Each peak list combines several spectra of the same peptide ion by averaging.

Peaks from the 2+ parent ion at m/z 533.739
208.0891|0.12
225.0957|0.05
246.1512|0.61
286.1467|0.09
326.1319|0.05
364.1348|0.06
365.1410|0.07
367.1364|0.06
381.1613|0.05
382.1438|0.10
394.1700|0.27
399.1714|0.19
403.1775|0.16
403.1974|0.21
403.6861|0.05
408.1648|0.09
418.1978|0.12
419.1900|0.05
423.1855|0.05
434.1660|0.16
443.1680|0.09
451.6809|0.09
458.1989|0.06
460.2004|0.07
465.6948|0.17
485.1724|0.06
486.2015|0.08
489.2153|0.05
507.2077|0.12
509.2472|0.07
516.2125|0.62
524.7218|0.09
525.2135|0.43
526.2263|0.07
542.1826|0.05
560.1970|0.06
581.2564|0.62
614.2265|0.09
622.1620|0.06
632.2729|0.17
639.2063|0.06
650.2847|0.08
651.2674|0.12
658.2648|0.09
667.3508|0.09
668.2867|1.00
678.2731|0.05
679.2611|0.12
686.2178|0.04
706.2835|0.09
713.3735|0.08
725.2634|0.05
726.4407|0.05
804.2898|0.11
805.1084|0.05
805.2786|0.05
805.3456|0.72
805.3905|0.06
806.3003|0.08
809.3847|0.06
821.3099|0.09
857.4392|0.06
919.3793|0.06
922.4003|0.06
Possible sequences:
- FNHSYGN[+0.9840]AR: almost certain, 99%
Calculated monoisotopic mass: 1065.4628 Da
Annotated peaks:
* 246.1512 = y2
* 418.1978 = y4
* 581.2564 = y5
* 668.2867 = y6
* 805.3456 = y7
* 403.1775 = y7++
* 919.3793 = y8
* 460.2004 = y8++
* 399.1714 = b3
* 486.2015 = b4
* 706.2835 = b6
* 821.3099 = b7
* 650.2847 = y6-H2O
* 651.2674 = y6-NH3
* 326.1319 = y6-NH3++
* 394.1700 = y7-H2O++
* 451.6809 = y8-NH3++
* 381.1613 = b3-H2O
* 382.1438 = b3-NH3
* 804.2898 = b7-NH3
* 524.7218 = precursor-H2O++
* 525.2135 = precursor-NH3++
* 225.0957 = int(HS)
* 403.6861 = y7++ isotope

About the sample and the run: The biological source of the sample is Zea mays. MS/MS fragmentation: CID.